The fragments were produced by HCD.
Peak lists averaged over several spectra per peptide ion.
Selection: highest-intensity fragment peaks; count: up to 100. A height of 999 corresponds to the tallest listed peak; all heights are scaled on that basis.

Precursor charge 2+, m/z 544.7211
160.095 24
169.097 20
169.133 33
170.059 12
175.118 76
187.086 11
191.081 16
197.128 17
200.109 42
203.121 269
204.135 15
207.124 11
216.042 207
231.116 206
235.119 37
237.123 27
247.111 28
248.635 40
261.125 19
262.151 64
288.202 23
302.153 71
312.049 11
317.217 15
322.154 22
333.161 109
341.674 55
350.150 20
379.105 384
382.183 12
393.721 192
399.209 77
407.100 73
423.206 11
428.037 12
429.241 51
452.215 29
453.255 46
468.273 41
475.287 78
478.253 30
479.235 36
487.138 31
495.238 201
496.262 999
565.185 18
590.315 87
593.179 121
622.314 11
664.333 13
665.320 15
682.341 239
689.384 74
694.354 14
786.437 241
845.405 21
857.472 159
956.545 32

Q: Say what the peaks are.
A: [(175.118, "y1 +R"), (262.151, "y2 +S"), (399.209, "y3 +H"), (496.262, "y4 +P"), (248.635, "y4++"), (682.341, "y5 +W"), (341.674, "y5++"), (845.405, "y6 +Y"), (423.206, "y6++"), (407.100, "b2 +Y[Phospho]Y"), (593.179, "b3 +W"), (382.183, "y3-NH3"), (478.253, "y4-H2O"), (479.235, "y4-NH3"), (664.333, "y5-H2O"), (665.320, "y5-NH3"), (333.161, "y5-NH3++"), (216.042, "a1"), (379.105, "a2"), (565.185, "a3"), (207.124, "int. PH-CO"), (235.119, "int. PH"), (322.154, "int. PHS"), (350.150, "int. YW")]

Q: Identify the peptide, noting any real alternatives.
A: Y[Phospho]YWPHSR
How sure: almost certain

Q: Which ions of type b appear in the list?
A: b2 and b3.

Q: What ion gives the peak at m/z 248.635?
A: At m/z 248.635: y4++, corresponding to the last 4 residues (PHSR), charge 2+.

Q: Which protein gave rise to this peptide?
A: D-tagatose-1,6-bisphosphate aldolase subunit GatZ (gatZ, P0C8J8), residues 351 to 357.